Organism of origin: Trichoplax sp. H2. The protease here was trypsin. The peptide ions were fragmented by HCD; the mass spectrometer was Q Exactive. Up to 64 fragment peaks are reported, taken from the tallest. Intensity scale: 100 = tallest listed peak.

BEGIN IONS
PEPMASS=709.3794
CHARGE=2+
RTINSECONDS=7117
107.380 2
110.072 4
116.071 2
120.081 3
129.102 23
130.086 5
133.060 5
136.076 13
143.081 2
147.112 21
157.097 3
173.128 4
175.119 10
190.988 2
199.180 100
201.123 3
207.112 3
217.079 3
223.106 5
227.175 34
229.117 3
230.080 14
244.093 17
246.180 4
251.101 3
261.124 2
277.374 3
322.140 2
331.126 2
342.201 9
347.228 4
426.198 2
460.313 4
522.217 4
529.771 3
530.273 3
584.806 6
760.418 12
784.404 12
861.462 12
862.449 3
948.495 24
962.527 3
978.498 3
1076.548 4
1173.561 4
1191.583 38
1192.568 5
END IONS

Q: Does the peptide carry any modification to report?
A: Negative.

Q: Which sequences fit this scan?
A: {"IIDQSTGNELTVK": "confident"}

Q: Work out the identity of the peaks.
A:
a2+ 199.180
y11+ 1191.583
b2+ 227.175
y9+ 948.495
y1-H2O+ 129.102
y1+ 147.112
internal DQ 244.093
y7+ 760.418
y8+ 861.462
b3+ 342.201
y1-NH3+ 130.086
y3+ 347.228
internal TV-CO 173.128
y10+ 1076.548
y2+ 246.180
y4+ 460.313
y11-H2O+ 1173.561
y10-NH3++ 530.273
y10-H2O++ 529.771
internal ID 229.117
internal TV 201.123
internal DQS 331.126

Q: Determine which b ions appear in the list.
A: b2 and b3.

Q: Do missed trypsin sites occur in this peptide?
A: The peptide contains none.